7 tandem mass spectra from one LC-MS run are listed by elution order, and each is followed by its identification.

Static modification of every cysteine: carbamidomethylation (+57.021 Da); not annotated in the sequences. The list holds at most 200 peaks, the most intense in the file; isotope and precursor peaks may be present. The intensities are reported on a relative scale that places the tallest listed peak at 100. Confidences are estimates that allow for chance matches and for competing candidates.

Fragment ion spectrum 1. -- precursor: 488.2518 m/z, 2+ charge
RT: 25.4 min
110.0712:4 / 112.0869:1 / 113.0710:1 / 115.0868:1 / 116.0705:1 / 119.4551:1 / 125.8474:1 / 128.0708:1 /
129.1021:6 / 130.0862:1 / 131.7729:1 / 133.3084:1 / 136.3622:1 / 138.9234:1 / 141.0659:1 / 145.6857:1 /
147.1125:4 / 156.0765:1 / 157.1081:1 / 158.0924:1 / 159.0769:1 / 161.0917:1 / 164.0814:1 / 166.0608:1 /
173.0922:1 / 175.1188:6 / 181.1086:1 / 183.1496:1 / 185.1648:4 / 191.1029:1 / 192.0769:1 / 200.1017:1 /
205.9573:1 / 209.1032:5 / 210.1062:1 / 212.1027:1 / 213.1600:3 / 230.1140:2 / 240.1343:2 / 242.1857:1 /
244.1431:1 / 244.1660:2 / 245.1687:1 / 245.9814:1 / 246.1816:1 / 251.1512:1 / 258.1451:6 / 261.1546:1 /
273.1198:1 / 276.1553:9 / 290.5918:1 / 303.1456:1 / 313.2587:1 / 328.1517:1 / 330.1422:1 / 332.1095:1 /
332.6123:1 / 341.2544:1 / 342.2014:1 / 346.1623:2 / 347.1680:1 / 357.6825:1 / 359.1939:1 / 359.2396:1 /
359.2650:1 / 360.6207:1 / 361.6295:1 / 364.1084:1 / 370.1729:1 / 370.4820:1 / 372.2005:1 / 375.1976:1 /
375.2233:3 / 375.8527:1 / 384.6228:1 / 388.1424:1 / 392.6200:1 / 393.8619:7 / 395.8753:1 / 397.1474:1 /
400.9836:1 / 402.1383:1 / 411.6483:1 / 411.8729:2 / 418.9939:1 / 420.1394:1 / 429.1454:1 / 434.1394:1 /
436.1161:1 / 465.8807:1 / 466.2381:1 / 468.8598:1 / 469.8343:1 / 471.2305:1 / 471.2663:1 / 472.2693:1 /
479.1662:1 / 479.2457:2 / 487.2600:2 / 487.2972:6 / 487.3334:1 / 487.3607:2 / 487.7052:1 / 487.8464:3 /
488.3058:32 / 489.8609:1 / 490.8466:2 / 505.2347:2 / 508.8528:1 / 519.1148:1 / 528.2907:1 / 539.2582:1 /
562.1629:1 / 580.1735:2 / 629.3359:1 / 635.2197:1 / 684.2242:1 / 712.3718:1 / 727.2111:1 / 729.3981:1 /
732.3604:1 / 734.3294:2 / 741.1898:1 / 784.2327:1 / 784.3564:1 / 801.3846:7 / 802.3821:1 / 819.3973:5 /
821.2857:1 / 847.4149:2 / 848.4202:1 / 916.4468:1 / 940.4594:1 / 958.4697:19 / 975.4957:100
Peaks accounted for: precursor at 975.4957; b8 at 801.3846; y1 at 175.1188; y8 at 819.3973; y5 at 505.2347; precursor-H2O++ at 479.2457; R-NH3 immonium at 112.0869; b6 at 629.3359; y7 at 732.3604; y1-H2O at 157.1081; b4 at 471.2663; b8-NH3 at 784.3564; y2-NH3 at 273.1198; b3 at 372.2005; b5 at 528.2907; y1-NH3 at 158.0924; b2 at 244.1431; y7-H2O++ at 357.6825; y3-NH3 at 330.1422; b8 13C at 802.3821
Peptide matches:
  RSQVGTGDR: 90%

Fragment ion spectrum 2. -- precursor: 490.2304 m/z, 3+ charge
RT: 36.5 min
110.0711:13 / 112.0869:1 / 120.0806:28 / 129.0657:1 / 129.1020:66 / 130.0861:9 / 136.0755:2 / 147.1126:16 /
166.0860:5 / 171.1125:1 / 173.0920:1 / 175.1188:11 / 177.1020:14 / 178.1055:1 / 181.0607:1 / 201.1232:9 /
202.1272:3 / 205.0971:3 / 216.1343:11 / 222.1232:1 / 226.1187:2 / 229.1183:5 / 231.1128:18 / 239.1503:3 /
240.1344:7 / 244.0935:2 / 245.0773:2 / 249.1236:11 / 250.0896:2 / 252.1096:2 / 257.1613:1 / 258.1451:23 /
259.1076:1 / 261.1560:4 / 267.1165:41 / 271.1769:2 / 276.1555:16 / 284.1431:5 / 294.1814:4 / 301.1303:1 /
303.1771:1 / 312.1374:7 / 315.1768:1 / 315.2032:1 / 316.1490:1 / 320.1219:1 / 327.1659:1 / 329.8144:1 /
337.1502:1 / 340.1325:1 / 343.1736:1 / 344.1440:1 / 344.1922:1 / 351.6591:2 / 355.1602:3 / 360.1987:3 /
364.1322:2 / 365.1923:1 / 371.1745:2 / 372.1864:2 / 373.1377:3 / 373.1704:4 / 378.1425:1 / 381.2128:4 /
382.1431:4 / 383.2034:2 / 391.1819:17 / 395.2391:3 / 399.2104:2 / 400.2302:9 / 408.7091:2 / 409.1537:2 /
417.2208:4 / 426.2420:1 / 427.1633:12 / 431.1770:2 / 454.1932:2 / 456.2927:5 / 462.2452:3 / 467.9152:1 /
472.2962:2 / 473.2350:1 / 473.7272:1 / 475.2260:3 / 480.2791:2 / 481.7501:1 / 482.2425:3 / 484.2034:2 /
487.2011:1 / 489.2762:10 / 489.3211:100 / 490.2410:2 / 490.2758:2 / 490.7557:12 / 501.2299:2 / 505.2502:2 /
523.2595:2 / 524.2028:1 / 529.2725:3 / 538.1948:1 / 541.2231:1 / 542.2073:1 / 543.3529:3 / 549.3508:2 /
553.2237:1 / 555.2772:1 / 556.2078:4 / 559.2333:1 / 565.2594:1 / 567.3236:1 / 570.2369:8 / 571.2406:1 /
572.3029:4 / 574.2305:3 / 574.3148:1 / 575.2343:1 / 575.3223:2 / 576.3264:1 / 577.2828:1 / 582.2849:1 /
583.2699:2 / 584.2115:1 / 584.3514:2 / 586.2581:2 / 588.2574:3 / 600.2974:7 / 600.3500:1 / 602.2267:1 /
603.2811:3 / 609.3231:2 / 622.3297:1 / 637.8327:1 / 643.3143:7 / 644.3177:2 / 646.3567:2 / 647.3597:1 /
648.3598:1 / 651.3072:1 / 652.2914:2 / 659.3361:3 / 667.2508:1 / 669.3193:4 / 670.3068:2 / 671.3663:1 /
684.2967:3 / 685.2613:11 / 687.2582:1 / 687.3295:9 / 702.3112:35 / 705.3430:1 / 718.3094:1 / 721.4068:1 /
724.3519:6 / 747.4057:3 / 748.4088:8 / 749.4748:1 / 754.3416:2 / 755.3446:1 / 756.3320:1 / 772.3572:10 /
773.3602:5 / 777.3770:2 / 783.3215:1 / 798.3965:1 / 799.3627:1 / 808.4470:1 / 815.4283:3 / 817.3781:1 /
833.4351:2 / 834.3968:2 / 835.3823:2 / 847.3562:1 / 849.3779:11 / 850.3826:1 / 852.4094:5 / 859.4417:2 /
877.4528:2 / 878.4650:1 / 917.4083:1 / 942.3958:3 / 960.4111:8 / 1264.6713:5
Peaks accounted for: H immonium at 110.0711; b8-NH3 at 849.3779; y1 at 175.1188; y4 at 475.2260; y3 at 360.1987; y5 at 603.2811; b5-H2O at 505.2502; b5 at 523.2595; b2 at 252.1096; y5-NH3 at 586.2581; b3 at 365.1923; y6 at 718.3094; y3-NH3 at 343.1736; b6 at 622.3297; R-NH3 immonium at 112.0869; y7 at 847.3562; b8-NH3 13C at 850.3826
Peptide matches:
  NHLSAVEDQDANR: 90%
Another precursor seems to contribute: GFENEPQR, 2+, precursor 488.73. Ions: b2 at 205.0971; y2 at 303.1771; y3 at 400.2302; y4 at 529.2725; y5 at 643.3143; y6 at 772.3572

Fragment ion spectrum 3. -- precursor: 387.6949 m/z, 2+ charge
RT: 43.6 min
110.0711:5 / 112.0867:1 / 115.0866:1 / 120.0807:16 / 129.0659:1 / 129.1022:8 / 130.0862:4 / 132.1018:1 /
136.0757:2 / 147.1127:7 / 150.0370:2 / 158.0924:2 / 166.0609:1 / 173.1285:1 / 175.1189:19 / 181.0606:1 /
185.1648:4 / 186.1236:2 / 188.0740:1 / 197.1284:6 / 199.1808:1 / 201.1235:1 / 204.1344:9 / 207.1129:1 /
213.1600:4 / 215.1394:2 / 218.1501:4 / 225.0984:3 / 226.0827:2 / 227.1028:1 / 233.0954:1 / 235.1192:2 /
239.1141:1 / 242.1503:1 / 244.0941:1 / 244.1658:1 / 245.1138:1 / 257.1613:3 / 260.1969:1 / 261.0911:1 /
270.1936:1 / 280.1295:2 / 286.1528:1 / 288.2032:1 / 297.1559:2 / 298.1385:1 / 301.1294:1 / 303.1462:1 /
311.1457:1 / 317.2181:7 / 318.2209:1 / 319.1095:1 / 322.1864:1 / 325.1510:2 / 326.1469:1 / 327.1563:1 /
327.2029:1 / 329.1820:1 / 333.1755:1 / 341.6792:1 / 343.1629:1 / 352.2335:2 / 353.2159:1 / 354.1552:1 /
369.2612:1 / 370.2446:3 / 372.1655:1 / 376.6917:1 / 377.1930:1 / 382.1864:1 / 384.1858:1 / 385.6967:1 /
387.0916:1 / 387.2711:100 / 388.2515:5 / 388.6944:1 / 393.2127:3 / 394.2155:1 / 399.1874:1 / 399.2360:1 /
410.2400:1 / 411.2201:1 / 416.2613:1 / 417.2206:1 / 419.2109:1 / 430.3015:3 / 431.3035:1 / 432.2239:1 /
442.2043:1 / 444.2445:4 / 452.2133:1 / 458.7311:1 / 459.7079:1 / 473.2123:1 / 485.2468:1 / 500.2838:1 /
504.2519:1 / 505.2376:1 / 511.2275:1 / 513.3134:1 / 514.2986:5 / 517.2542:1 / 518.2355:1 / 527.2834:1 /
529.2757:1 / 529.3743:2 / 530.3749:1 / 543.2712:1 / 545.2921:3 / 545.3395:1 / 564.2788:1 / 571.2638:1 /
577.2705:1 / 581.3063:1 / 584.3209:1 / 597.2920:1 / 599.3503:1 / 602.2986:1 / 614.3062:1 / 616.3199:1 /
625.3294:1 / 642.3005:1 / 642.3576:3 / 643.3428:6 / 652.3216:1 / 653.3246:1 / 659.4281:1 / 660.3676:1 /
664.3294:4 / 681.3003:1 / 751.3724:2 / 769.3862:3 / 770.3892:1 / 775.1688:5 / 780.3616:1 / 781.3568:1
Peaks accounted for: y2 at 204.1344; y1-H2O at 129.1022; y1 at 147.1127; y1-NH3 at 130.0862; b3-H2O at 325.1510; y2-H2O at 186.1236; b2-H2O at 226.0827; b2 at 244.0941; y4 at 432.2239; b5 at 571.2638; b3 at 343.1629
Peptide matches:
  QDVPMGK: 90%
Another precursor seems to contribute: FPHEFSGGQR, 3+, precursor 387.85. Ions: y1 at 175.1189; b3 at 382.1864; y4 at 417.2206; y5 at 504.2519; b4 at 511.2275; y7 at 780.3616

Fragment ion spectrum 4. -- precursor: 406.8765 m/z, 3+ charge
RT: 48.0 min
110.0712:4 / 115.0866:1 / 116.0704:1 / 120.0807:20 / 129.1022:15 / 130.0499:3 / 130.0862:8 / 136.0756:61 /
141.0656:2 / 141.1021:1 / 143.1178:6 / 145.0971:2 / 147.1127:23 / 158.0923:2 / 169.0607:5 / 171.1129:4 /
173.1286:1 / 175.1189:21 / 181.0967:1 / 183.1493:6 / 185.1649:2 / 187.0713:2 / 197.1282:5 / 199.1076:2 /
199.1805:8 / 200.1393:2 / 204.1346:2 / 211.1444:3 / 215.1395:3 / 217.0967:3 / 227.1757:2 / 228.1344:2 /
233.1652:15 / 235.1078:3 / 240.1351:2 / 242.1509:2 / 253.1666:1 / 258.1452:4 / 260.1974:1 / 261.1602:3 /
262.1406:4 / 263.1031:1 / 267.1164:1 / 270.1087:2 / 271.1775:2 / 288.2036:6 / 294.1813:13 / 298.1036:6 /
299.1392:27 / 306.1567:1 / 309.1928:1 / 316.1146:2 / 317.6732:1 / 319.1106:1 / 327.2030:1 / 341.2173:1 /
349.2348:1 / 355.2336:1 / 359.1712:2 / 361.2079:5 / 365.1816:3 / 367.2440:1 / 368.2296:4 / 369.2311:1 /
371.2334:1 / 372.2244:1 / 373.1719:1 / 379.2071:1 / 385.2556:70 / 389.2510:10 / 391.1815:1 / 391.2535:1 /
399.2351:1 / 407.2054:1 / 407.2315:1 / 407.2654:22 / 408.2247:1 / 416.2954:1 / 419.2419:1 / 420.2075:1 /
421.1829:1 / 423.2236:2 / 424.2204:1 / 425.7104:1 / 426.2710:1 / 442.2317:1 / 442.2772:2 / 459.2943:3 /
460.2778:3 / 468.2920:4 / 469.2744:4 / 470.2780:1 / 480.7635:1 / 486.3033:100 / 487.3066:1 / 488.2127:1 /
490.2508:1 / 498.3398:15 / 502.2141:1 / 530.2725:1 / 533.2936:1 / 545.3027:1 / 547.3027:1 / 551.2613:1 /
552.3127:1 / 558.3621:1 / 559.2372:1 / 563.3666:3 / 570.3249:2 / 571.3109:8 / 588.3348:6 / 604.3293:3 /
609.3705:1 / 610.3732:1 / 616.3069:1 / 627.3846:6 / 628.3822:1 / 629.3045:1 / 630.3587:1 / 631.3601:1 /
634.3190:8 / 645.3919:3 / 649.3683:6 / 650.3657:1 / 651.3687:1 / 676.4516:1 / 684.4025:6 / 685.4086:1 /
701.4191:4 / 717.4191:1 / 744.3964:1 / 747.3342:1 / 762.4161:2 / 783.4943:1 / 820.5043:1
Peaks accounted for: y1 at 175.1189; y1-NH3 at 158.0923; y6 at 717.4191; y3 at 419.2419; b5 at 559.2372; y2 at 306.1567; y4 at 547.3027; y4-NH3 at 530.2725; b3 at 373.1719; b4 at 502.2141
Peptide matches:
  KDEEGLQIMR: 85%
  KDEEGLQMIR: 5%

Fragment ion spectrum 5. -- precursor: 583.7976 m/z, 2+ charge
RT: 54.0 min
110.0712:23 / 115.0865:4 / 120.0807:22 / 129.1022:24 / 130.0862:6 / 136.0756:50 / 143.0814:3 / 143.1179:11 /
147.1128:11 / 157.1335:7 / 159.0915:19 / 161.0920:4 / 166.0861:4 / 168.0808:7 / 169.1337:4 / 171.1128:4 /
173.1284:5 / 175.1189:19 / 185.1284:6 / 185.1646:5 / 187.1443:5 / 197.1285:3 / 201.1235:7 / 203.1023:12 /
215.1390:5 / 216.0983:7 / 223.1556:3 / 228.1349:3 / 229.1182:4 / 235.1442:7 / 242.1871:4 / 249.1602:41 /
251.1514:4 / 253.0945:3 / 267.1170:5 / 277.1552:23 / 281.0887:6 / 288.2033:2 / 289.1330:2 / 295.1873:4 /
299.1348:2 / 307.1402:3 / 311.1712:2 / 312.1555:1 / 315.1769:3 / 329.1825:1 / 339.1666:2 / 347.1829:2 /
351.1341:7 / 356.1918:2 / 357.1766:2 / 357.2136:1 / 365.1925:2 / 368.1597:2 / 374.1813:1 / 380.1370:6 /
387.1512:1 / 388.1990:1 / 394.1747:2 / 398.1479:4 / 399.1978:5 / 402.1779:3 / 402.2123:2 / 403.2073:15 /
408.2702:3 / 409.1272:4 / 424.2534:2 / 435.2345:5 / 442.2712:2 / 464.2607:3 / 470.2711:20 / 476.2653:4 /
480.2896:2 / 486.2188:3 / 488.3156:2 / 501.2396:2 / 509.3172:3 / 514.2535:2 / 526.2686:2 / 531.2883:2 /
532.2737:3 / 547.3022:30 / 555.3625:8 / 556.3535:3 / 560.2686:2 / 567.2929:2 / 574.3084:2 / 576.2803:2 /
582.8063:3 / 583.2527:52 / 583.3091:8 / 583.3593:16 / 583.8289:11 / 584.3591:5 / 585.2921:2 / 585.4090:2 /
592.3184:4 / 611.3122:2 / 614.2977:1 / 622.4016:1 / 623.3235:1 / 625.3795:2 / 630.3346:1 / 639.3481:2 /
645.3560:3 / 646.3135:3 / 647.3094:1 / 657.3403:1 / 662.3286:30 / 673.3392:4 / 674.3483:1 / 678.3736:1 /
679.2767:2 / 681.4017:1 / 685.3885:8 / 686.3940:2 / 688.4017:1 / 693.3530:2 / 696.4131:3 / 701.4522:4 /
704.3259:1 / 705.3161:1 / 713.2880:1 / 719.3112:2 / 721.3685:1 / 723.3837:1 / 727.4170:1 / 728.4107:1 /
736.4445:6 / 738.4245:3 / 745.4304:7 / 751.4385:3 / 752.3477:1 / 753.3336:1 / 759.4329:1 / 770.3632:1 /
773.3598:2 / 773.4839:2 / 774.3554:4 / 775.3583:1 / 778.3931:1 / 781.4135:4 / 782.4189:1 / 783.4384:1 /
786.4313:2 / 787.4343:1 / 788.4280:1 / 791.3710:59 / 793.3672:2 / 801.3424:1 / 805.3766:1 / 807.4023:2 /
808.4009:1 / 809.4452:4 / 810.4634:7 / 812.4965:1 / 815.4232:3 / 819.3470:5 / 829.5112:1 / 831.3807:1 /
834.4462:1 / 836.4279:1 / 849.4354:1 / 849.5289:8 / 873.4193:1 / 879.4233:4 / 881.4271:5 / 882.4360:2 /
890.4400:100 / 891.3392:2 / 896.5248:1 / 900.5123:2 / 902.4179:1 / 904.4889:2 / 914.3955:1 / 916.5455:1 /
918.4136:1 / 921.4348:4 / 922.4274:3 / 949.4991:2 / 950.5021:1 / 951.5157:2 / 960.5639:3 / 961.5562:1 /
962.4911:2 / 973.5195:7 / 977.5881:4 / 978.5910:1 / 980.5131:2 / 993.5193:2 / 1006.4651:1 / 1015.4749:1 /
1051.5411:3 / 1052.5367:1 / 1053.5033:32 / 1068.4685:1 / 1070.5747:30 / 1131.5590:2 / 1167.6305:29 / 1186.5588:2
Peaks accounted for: y8 at 890.4400; y7 at 791.3710; Y immonium at 136.0756; a2 at 249.1602; y9 at 1053.5033; y5 at 547.3022; y6 at 662.3286; b2 at 277.1552; y1 at 175.1189; int. AV-CO at 143.1179; int. VE-CO at 201.1235; y4 at 476.2653; int. AV at 171.1128; int. VE at 229.1182; int. AA-CO at 115.0865; int. AA at 143.0814; y7-H2O at 773.3598; y2-NH3 at 289.1330; int. DAAV at 357.1766; int. EDAA at 387.1512; y3-NH3 at 388.1990; y8-NH3 at 873.4193
Peptide matches:
  IYVEDAAVMR: 99%

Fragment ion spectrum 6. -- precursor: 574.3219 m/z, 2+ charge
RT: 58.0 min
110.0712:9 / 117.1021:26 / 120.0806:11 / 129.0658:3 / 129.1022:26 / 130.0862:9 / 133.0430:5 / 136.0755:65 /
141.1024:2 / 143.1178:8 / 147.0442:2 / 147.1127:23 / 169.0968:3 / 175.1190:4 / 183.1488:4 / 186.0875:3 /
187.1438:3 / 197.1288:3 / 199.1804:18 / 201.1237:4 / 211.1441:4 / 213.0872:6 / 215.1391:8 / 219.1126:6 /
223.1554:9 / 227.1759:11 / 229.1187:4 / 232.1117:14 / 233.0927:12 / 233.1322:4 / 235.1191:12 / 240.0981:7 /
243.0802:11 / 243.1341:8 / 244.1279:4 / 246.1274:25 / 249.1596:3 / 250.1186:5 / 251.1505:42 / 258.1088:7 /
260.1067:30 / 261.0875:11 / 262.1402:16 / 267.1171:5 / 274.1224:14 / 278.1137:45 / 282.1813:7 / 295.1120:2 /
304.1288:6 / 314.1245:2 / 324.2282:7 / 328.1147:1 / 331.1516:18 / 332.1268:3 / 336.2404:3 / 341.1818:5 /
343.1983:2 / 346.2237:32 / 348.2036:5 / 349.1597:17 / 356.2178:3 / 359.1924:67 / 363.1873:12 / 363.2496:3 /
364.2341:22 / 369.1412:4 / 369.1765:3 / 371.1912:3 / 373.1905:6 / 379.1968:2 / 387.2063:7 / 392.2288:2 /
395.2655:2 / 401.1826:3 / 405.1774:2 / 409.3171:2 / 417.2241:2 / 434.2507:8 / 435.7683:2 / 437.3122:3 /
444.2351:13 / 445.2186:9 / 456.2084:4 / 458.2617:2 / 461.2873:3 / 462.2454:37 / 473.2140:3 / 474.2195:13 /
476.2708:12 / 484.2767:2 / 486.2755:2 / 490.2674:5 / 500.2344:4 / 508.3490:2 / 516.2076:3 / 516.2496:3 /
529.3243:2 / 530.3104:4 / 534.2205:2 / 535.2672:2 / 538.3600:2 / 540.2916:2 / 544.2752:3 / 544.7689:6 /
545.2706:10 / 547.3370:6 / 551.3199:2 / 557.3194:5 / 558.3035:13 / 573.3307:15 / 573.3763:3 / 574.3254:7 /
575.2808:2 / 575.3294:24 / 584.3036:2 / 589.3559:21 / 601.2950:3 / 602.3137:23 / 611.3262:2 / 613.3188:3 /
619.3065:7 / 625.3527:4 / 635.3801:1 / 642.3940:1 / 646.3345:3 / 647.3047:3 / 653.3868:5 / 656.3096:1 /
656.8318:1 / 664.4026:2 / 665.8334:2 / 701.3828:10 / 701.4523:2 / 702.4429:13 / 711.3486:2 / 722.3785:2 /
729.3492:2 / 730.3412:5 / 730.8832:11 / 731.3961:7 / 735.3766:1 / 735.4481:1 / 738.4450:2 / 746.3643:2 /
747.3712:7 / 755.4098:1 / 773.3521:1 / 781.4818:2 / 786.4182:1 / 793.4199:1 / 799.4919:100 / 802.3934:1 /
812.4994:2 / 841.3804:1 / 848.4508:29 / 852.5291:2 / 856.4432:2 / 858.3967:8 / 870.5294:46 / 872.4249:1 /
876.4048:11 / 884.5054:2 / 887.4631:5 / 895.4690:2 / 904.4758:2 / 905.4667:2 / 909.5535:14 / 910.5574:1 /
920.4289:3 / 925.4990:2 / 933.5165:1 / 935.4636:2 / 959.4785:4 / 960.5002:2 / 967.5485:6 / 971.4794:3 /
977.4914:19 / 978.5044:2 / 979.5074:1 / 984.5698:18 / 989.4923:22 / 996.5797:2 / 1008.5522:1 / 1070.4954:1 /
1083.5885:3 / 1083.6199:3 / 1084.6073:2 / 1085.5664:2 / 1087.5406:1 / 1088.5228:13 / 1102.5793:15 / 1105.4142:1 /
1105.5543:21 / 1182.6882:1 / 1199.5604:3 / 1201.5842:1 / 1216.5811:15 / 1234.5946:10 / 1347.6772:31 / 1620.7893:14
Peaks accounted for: y7 at 799.4919; Y immonium at 136.0755; y8 at 870.5294; b2 at 278.1137; y1-H2O at 129.1022; y1 at 147.1127; y5 at 589.3559; y9 at 984.5698; y2 at 262.1402; y6 at 702.4429; y4 at 476.2708; y3 at 363.1873; b2-NH3 at 261.0875; y1-NH3 at 130.0862; int. API at 282.1813; precursor++ at 574.3254; int. PIL at 324.2282; y9-NH3 at 967.5485; int. PILLTD at 653.3868; a2 at 250.1186; y2-H2O at 244.1279; int. PILL at 437.3122; b3-NH3 at 332.1268; int. APIL at 395.2655; y4-H2O at 458.2617; y9-NH3++ at 484.2767; y7-H2O at 781.4818; y8++ at 435.7683; int. PILLT at 538.3600
Peptide matches:
  YNAPILLTDK: 99%

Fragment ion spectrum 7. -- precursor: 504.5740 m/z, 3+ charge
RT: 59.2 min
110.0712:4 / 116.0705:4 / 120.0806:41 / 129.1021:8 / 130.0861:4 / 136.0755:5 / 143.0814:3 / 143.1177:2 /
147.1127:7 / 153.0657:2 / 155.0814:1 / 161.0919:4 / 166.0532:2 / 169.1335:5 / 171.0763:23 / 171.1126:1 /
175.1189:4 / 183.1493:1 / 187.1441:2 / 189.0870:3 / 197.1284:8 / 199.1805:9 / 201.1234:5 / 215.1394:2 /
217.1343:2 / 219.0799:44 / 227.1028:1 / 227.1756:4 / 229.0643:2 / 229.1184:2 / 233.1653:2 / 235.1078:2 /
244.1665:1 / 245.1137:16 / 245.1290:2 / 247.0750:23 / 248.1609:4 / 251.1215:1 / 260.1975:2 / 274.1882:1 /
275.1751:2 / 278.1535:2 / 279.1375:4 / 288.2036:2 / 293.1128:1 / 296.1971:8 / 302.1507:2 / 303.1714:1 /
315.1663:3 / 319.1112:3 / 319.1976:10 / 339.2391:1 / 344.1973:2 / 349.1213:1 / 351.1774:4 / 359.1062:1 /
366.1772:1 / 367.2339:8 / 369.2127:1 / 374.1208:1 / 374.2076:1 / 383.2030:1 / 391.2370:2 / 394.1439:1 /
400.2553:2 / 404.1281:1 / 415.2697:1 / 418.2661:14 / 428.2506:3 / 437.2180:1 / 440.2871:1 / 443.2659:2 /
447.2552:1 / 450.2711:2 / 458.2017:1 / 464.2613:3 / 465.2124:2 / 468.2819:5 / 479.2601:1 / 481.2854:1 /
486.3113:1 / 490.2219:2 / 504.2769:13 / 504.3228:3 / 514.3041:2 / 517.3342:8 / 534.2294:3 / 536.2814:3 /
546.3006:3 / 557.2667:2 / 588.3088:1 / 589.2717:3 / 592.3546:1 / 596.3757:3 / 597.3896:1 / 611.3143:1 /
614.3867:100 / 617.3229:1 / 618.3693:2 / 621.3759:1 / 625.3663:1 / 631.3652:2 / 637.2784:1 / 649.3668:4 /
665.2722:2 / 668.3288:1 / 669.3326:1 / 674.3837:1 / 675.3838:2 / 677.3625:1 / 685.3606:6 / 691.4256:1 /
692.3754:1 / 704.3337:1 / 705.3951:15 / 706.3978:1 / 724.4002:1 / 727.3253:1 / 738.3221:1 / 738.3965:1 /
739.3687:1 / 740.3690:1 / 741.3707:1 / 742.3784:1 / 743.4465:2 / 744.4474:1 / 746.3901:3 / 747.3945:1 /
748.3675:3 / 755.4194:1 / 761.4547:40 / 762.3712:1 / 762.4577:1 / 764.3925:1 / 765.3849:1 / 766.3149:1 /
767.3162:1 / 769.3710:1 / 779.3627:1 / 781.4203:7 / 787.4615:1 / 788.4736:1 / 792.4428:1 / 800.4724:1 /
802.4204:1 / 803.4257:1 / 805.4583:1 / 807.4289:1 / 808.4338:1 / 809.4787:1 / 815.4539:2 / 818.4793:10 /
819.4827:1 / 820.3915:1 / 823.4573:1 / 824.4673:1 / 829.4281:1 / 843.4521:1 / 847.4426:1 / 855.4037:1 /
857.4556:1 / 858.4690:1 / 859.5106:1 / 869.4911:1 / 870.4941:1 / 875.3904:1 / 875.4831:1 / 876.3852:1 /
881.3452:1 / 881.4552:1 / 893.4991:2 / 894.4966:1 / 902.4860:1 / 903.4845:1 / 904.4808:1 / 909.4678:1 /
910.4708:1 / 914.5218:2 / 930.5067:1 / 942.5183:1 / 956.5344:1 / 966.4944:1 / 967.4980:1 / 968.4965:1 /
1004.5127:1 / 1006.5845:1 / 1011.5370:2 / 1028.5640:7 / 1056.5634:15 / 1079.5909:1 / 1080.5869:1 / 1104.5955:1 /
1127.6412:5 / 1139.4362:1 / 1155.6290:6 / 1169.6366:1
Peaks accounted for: F immonium at 120.0806; y1-H2O at 129.1021; y1 at 147.1127; y1-NH3 at 130.0861; y6 at 746.3901; b4 at 534.2294; a2 at 235.1078; b5 at 665.2722; y3++ at 187.1441; y2 at 260.1975; y5 at 631.3652; y7 at 847.4426; a5 at 637.2784; b7 at 881.3452; b6 at 766.3149; b9 at 1139.4362; y7-H2O at 829.4281; a6 at 738.3221; b6 13C at 767.3162; y6 13C at 747.3945
Peptide matches:
  DFRDMTDEELLK: 90%

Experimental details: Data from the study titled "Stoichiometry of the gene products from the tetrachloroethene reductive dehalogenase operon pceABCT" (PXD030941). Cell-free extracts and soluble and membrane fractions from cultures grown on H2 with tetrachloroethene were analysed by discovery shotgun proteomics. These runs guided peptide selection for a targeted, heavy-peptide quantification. The protein sample was treated with trypsin for digestion. For these measurements the instrument was Orbitrap Exploris 480.